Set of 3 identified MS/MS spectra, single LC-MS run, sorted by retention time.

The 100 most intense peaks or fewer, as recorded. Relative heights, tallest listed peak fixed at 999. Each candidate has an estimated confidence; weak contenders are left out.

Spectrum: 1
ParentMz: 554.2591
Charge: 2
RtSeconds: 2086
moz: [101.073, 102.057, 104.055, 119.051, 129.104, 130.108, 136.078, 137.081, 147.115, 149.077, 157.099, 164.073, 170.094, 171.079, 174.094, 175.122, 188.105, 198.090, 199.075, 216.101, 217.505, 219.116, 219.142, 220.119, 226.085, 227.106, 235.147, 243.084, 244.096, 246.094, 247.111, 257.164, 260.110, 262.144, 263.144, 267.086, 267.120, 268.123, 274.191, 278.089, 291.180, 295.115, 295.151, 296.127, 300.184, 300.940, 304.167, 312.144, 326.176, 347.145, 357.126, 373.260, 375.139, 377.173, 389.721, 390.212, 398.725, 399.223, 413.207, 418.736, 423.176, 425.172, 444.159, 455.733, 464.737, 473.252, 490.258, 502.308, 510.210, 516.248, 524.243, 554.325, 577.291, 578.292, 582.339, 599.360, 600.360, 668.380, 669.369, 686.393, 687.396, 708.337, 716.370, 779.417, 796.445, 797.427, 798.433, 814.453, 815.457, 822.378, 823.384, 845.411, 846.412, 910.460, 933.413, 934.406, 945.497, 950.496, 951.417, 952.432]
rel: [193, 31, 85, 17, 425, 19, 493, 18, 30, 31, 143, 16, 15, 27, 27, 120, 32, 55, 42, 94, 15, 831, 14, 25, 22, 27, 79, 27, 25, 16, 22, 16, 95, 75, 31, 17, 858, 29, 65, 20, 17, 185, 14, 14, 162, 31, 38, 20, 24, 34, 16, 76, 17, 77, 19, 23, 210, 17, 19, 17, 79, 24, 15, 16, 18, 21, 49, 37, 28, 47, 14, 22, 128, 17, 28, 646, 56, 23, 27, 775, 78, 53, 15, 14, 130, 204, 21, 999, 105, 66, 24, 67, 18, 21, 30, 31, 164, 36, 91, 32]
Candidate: GVENMSIDDK
Match probability: 0.90
Protein match: Signal recognition particle protein (ffh, A0A1D2K7G6) | Order not shown by the fragments: G1-V2
Annotation: 102.057 is immonium E; 104.055 is immonium M; 129.104 is a2+; 130.108 is a2+ M+1; 147.115 is y1+; 157.099 is b2+; 262.144 is y2+; 377.173 is y3+; 490.258 is y4+; 577.291 is y5+; 578.292 is y5+ M+1; 708.337 is y6+; 822.378 is y7+; 823.384 is y7+ M+1; 933.413 is y8-H2O+; 951.417 is y8+
Further peaks fit a co-eluting peptide: YMQSPEVVR (2+), giving 175.122 is y1+; 274.191 is y2+; 295.115 is b2+; 373.260 is y3+; 423.176 is b3+; 502.308 is y4+; 510.210 is b4+; 599.360 is y5+; 686.393 is y6+; 814.453 is y7+; 945.497 is y8+

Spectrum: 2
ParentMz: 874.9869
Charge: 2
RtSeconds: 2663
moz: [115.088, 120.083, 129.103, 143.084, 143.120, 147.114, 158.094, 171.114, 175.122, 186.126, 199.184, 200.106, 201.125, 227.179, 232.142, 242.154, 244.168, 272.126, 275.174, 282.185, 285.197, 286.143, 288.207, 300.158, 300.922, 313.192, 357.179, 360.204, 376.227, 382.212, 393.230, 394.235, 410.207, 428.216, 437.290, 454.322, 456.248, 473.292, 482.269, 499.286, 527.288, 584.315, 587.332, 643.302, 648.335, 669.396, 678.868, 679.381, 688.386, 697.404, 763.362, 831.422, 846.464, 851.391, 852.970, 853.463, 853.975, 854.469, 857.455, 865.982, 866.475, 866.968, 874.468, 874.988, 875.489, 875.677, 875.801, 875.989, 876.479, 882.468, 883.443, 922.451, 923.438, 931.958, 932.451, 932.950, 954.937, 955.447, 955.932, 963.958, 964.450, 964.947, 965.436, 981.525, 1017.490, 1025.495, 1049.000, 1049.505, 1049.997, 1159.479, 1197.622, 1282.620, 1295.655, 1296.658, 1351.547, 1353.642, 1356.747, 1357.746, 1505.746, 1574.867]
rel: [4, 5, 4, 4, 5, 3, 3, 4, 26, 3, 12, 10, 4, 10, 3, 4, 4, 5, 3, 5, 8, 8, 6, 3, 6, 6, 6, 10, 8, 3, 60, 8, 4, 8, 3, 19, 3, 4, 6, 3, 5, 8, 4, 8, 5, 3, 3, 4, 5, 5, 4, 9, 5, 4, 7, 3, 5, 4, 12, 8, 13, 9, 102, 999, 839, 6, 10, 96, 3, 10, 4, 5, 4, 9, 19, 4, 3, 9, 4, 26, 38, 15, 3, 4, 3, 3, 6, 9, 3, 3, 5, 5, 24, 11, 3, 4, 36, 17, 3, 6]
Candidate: IIARPYLGTNAADFAR
Match probability: 0.90
Protein match: Phosphopentomutase (deoB, A0A1D2KBN2) | Order not shown by the fragments: A3-R4, P5-L7, G8-D13, F14-A15
Annotation: 120.083 is immonium F; 158.094 is y1-NH3+; 175.122 is y1+; 199.184 is a2+; 227.179 is b2+; 393.230 is y3+; 394.235 is y3+ M+1; 437.290 is b4-NH3+; 454.322 is b4+; 648.335 is y12++; 865.982 is precursor-H2O++; 866.475 is precursor-NH3++; 874.988 is precursor++; 875.489 is precursor++ M+1; 875.989 is precursor++ M+2; 922.451 is y9+; 1295.655 is y12+; 1296.658 is y12+ M+1; 1356.747 is b13+; 1357.746 is b13+ M+1; 1574.867 is b15+
Further peaks fit a co-eluting peptide: AAGLDVGLPEGQM(+15.99)GNSEVGHTNIGAGR (3+), giving 143.084 is b2+; 200.106 is b3+; 232.142 is y2+; 313.192 is b4+; 360.204 is y4+; 473.292 is y5+; 527.288 is b6+; 584.315 is b7+; 587.332 is y6+; 688.386 is y7+; 882.468 is y9+; 1197.622 is y12+

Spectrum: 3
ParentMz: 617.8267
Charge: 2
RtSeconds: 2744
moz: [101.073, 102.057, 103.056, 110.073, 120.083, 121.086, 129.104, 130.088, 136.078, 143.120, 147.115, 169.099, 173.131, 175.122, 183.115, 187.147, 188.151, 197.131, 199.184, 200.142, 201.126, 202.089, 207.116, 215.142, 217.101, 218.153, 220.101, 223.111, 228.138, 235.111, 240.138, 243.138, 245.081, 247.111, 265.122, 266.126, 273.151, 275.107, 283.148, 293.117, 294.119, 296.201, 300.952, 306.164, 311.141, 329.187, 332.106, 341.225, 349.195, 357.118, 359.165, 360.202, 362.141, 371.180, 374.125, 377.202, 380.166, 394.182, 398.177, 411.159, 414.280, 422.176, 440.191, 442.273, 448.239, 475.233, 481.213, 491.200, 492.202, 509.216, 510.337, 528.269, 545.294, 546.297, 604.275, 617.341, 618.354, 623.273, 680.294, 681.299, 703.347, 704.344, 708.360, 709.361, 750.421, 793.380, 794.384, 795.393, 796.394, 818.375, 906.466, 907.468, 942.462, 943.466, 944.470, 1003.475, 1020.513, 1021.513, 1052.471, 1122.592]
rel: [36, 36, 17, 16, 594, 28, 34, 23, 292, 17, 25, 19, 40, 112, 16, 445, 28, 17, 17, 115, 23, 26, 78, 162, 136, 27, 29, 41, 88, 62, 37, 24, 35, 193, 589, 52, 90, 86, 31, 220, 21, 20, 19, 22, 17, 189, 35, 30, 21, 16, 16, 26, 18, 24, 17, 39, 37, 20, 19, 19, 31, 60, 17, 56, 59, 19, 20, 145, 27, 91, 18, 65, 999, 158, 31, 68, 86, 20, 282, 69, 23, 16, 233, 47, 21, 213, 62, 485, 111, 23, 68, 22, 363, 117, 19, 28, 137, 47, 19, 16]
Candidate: TLNLIGNC(+57.02)MAK
Match probability: 0.99
Protein match: D-alanine aminotransferase (dat, A0A1D2L7U6) | Order not shown by the fragments: T1-L2, N7-C8
Annotation: 129.104 is y1-H2O+; 130.088 is y1-NH3+; 147.115 is y1+; 187.147 is a2+; 188.151 is a2+ M+1; 197.131 is b2-H2O+; 200.142 is y2-H2O+; 201.126 is y2-NH3+; 215.142 is b2+; 218.153 is y2+; 329.187 is b3+; 332.106 is int. GNC(+57.02); 341.225 is int. LNL; 349.195 is y3+; 414.280 is a4+; 442.273 is b4+; 623.273 is y5+; 680.294 is y6+; 681.299 is y6+ M+1; 793.380 is y7+; 794.384 is y7+ M+1; 906.466 is y8+; 907.468 is y8+ M+1; 1003.475 is y9-NH3+; 1020.513 is y9+; 1021.513 is y9+ M+1
Further peaks fit a co-eluting peptide: EYFSYPAAMR (2+), giving 175.122 is y1+; 293.117 is b2+; 306.164 is y2+; 377.202 is y3+; 440.191 is b3+; 448.239 is y4+; 545.294 is y5+; 708.360 is y6+; 795.393 is y7+; 942.462 is y8+

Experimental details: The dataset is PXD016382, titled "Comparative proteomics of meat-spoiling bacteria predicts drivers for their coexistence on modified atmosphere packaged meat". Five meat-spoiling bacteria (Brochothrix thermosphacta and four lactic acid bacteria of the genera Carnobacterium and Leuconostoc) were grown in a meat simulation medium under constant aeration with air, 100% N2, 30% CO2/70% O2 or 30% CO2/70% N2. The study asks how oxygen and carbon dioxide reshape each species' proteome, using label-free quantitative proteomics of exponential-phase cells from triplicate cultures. Conditions of this sample: material: bacterial cells; medium: meat simulation medium; time: exponential growth phase. enzyme=trypsin. Fragment spectra were generated by HCD and measured on Q Exactive HF-X.